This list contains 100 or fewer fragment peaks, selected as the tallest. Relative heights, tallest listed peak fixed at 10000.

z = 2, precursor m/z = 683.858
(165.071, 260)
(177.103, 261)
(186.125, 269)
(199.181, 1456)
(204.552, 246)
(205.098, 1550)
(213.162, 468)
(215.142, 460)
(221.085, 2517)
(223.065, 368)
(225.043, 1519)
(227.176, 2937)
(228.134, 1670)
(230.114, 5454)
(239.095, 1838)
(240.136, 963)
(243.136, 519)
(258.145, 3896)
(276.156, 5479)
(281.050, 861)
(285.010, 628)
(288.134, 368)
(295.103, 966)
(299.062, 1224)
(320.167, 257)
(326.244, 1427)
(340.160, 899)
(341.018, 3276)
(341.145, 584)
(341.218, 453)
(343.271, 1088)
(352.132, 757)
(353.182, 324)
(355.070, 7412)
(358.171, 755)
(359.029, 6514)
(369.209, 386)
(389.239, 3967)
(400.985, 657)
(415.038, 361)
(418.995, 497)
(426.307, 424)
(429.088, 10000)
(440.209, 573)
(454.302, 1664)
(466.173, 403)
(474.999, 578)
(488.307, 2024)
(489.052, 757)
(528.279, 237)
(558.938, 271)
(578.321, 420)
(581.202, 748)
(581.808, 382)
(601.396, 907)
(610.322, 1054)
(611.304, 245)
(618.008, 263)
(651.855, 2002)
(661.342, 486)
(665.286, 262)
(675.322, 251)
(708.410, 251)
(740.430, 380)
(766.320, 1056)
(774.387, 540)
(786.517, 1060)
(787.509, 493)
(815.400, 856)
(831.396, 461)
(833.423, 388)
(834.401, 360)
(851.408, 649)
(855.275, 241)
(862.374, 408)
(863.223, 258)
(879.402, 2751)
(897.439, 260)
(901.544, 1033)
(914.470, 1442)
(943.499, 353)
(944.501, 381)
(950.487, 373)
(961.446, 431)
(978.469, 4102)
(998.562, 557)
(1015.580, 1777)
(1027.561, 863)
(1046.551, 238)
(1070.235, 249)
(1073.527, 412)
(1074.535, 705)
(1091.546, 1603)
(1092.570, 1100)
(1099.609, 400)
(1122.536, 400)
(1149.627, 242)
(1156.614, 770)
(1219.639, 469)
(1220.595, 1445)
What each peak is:
mz,ion
276.156,y2 +EK
389.239,y3 +I
488.307,y4 +V
601.396,y5 +I
786.517,y6 +K(+57.02)
901.544,y7 +D
1015.580,y8 +N
581.808,y9^2 +M(+15.99)
1219.639,y10 +G
610.322,y10^2
205.098,b2 +FG
352.132,b3 +M(+15.99)
466.173,b4 +N
581.202,b5 +D
766.320,b6 +K(+57.02)
879.402,b7 +I
440.209,b7^2
978.469,b8 +V
1091.546,b9 +I
1220.595,b10 +E
258.145,y2-18
998.562,y8-17
578.321,y10-64^2
288.134,b3-64
815.400,b7-64
862.374,b7-17
914.470,b8-64
961.446,b8-17
1027.561,b9-64
1074.535,b9-17
177.103,a2
851.408,a7
651.855,prec-64^2
326.244,int IVI
528.279,int NDK(+57.02)I
Possible peptides:
#1 FGM(+15.99)NDK(+57.02)IVIEK 0.90
Formula: C60H99N15O19S; Monoisotopic mass: 1365.6962 Da; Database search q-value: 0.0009; Measured neutral mass: 1365.701 Da; Residues the ladder does not order: none

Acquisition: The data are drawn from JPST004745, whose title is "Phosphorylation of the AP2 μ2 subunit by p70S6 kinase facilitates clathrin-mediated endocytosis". Organism: Rattus rattus. The sample: treatment: p70S6 kinase inhibitor. Peptides were produced with trypsin as the protease. Instrument: LTQ Orbitrap Elite; fragmentation: HCD.